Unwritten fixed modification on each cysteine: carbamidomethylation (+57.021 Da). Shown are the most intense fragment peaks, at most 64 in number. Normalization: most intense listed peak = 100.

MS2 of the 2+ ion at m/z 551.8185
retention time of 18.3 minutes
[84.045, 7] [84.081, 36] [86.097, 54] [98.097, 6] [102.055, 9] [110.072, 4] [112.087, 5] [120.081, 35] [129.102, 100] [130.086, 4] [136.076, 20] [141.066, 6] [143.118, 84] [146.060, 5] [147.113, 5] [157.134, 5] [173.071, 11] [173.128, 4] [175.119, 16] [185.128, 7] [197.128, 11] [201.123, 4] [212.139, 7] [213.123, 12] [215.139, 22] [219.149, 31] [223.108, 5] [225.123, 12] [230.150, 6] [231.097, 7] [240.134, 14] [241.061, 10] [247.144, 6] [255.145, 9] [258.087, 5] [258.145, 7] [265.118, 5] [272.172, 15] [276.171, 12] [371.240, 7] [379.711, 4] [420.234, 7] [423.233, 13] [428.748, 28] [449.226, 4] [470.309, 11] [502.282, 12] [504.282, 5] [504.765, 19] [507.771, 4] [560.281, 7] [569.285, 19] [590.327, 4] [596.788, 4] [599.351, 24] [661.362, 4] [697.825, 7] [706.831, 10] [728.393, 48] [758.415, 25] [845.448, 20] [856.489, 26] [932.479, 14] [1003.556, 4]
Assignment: VFKEEVVPR (0.99)
Calculated mass: 1101.6182 Da
Backbone bonds with an ion: 8 of 8
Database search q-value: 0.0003
Protein's organism: Acetivibrio thermocellus
Observed mass: 1101.622 Da
Order taken from the database: none
Assignments: imm E-H2O at 84.045; imm K-NH3 at 84.081; imm E at 102.055; imm R-NH3 at 112.087; imm F at 120.081; y_1 at 175.119; a_2 at 219.149; b_2 at 247.144; y_2-NH3 at 255.145; y_2 at 272.172; y_3 at 371.240; y_7-NH3²⁺ at 420.234; y_7²⁺ at 428.748; y_4 at 470.309; y_8²⁺ at 502.282; b_4 at 504.282; y_5 at 599.351; y_6 at 728.393; y_7 at 856.489; y_8 at 1003.556

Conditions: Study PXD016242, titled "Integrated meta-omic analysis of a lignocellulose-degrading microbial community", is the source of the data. Sample conditions: organism: SEM1b microbial consortium (Ruminiclostridium thermocellum, Coprothermobacter proteolyticus, Methanothermobacter thermautotrophicus and others); material: cells from culture; medium: spruce cellulose medium; time: 23 h. Peptides were generated by digestion with trypsin. Recorded with HCD fragmentation (instrument: Q Exactive).